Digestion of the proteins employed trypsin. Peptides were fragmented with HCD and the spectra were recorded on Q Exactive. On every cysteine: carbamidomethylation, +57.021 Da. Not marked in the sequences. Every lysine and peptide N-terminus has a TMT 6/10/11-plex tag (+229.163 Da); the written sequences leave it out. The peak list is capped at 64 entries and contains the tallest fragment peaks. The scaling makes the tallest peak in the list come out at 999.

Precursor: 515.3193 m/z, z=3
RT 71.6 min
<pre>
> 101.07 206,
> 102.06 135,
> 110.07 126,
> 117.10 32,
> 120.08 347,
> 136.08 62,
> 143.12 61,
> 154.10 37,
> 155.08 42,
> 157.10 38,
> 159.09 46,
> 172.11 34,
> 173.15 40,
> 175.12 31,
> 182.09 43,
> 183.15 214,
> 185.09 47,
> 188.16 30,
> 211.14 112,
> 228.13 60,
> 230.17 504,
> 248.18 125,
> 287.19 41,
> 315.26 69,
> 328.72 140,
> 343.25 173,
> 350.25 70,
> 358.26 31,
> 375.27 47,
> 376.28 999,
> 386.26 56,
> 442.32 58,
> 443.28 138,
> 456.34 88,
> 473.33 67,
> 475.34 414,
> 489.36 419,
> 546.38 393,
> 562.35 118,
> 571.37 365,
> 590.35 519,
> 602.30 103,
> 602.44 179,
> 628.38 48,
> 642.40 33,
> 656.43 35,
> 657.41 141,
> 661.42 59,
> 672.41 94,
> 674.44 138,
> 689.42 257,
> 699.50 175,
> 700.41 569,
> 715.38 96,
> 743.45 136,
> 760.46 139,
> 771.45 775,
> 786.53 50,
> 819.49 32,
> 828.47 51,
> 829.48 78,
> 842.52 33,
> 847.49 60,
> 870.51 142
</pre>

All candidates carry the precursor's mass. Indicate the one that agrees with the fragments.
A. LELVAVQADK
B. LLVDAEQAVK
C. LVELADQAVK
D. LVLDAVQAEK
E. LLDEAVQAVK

Final answer: E, LLDEAVQAVK. Matches among the b and y ions: 2 for A, 7 for B, 8 for C, 3 for D and 10 for E.

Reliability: 0.99
Annotated peaks:
y1 376.28
y2 475.34
y3 546.38
y4 674.44
b1 343.25
b2 456.34
b3 571.37
b4 700.41
b5 771.45
b6 870.51
y1-H2O 358.26
y4-H2O 656.43
y4-NH3 657.41
a1 315.26
a4 672.41
a5 743.45
a6 842.52
internal VQ 228.13
imm. Q 101.07
imm. E 102.06
whole tag 230.17